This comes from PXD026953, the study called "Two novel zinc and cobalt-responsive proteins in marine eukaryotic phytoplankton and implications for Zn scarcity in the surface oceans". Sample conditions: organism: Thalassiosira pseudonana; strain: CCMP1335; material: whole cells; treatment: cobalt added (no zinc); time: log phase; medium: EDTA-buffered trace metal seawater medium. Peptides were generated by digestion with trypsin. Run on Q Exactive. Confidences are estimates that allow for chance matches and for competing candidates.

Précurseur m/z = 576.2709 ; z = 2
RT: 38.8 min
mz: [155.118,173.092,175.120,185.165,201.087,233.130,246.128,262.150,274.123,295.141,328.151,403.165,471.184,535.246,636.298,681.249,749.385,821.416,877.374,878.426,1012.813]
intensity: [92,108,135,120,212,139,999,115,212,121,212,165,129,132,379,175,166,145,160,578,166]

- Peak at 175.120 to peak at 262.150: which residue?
  They sit 87.030 apart, and that matches serine (S) (residue mass 87.032).

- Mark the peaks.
  175.120  y1 +R
262.150  y2 +S
535.246  y5 +SGE
636.298  y6 +T
749.385  y7 +I
878.426  y8 +E
274.123  b2 +C(+57.02)I
403.165  b3 +E
246.128  a2

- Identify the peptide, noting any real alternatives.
  C(+57.02)IEITSGESR [firm, 99%]

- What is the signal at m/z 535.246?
  m/z 535.246 corresponds to y5, i.e. the last 5 residues (SGESR), charge 1+.